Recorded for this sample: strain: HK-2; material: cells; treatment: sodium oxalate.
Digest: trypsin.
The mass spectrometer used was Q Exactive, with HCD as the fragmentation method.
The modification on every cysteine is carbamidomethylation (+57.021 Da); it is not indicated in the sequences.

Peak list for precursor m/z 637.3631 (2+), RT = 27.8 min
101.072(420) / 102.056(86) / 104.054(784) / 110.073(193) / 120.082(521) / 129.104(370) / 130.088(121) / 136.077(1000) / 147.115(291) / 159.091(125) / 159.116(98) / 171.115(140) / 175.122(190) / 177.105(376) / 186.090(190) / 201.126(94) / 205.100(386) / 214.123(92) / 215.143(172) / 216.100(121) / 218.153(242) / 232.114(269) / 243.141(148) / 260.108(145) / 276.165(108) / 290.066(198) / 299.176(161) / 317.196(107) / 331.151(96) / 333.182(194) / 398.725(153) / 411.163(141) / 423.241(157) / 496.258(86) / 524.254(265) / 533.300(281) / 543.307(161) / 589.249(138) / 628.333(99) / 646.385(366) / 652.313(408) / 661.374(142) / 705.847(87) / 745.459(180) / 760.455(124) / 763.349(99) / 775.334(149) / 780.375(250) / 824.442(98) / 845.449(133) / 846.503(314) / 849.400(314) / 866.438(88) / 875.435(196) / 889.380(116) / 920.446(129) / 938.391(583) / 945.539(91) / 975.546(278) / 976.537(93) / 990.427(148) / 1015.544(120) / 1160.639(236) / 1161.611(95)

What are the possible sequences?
{"IGQETVITVDAK": "confident"}

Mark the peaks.
Q immonium: 101.07
y(1)-H2O: 129.10
y(6): 646.39
y(8): 846.50
y(1): 147.12
y(5): 533.30
y(9): 975.55
y(2): 218.15
y(11): 1160.64
y(3): 333.18
y(7): 745.46
b(3): 299.18
y(10)-H2O++: 543.31
b(2): 171.12
y(1)-NH3: 130.09
b(6): 628.33
y(2)-NH3: 201.13
E immonium: 102.06

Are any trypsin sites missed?
Zero missed sites.

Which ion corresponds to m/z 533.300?
Assignment for m/z 533.300: y(5), i.e. the last 5 residues (TVDAK), charge 1+.